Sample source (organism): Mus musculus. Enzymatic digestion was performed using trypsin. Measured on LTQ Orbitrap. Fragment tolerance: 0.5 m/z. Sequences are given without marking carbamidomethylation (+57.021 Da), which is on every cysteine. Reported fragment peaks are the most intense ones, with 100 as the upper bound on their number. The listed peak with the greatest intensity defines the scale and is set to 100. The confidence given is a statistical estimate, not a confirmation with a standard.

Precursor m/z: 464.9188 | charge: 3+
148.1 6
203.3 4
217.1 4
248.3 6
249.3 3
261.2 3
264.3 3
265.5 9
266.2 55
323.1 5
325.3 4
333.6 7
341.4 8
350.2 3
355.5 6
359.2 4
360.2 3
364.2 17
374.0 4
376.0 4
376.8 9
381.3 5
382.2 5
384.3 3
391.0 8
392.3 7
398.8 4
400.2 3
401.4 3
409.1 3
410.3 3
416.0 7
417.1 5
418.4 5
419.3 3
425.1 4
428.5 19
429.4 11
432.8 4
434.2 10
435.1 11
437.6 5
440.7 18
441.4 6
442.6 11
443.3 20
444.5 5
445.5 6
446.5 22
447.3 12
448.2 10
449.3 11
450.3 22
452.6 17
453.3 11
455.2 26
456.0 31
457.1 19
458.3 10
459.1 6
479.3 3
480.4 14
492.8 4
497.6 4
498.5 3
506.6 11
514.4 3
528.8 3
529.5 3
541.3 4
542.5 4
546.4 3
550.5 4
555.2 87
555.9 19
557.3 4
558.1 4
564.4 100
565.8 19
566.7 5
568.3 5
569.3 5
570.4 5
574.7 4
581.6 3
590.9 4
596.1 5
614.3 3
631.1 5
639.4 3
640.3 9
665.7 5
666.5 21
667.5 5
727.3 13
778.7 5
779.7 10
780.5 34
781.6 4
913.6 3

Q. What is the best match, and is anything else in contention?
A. IMHFPTWVDLK(+6) - 0.99

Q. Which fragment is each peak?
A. b9²⁺ at 564.4; b9-H2O²⁺ at 555.2; y2 at 266.2; y5 at 666.5; y4 at 480.4; b6 at 727.3; y8²⁺ or b8²⁺ at 506.6; y10²⁺ at 640.3; y3 at 381.3; y5 M+1 at 667.5; a2 at 217.1

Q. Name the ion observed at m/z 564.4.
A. The signal at m/z 564.4 corresponds to b9²⁺, namely the first 9 residues (IMHFPTWVD), charge 2+.

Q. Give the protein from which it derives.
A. ATP-dependent RNA helicase DDX1 (Ddx1, Q91VR5), residues 422 to 432.